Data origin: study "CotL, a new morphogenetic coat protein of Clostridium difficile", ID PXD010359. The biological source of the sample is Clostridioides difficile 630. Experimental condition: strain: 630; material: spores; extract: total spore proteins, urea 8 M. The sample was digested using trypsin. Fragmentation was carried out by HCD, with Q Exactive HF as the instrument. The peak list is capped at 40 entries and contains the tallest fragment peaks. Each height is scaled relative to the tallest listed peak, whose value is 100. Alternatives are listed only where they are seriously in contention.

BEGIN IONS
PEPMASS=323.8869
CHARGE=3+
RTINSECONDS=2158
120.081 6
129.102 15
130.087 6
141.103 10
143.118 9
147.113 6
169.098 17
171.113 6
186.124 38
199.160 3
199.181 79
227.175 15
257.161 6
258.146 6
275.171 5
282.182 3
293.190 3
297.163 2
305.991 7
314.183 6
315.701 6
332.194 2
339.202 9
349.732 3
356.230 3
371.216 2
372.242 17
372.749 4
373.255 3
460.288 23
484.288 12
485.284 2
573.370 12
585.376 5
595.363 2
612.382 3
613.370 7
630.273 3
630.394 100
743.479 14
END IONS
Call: IIIGLK(cam)QK, leaning
Observed mass: 968.639 Da
Peak assignments: y1 at 147.113, y2 at 275.171, y3 at 460.288, y4 at 573.370, y5 at 630.394, y5++ at 315.701, y6 at 743.479, y6++ at 372.242, b2 at 227.175, y1-H2O at 129.102, y1-NH3 at 130.087, y2-H2O at 257.161, y2-NH3 at 258.146, y5-NH3 at 613.370, a2 at 199.181, internal-IG-CO at 143.118, internal-IG at 171.113, internal-K(cam)Q at 314.183, internal-GLK(cam) at 356.230, internal-GLK(cam)Q at 484.288